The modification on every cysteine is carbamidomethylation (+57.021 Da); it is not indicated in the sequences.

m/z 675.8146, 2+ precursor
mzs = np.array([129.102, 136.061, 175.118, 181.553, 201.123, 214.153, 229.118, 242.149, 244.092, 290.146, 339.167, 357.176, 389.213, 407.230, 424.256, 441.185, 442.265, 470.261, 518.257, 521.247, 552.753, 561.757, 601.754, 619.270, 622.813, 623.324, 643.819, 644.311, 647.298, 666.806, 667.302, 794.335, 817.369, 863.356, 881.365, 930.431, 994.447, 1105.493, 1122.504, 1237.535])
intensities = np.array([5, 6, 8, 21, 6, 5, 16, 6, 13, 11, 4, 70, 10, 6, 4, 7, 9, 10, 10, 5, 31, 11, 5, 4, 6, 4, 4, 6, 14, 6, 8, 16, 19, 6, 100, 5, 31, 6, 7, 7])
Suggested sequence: IDQISM(+15.99)EEVDR [99%]
PTMs: oxidation on M6
Mass error: +1.0 ppm
Explained intensity: 84%
Bonds covered: 10 of 10
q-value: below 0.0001
Taxon: Mus musculus
Measured neutral mass: 1349.615 Da
Order not fixed by the main ion series: none
Ions assigned:
- y7, 881.37
- b3, 357.18
- y9-H2O++, 552.75
- y8, 994.45
- y7-CH4SO, 817.37
- b2, 229.12
- y6, 794.34
- y5, 647.30
- DQ internal, 244.09
- y2, 290.15
- y9++, 561.76
- b4, 470.26
- y3, 389.21
- y4, 518.26
- a4, 442.27
- y1, 175.12
- p-NH3++, 667.30
- y10, 1237.54
- y9, 1122.50
- y7++, 441.19
- y7-H2O, 863.36
- QI internal, 242.15
- p-H2O++, 666.81
- a2, 201.12
- QI-CO internal, 214.15
- y10++, 619.27
- b3-H2O, 339.17

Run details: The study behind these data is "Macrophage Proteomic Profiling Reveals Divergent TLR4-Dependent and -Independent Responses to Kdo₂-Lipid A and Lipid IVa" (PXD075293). The biological source of the sample is Mus musculus. The sample: strain: immortalized bone-marrow-derived macrophages (iBMDM); material: cells; genotype: wild type; treatment: Pam3CSK4 priming then transfected Kdo2-lipid A (double stimulation); time: 6 h priming then 24 h transfection. Protease for the digest: trypsin. MS2 spectra: HCD, acquired on LTQ Orbitrap Elite.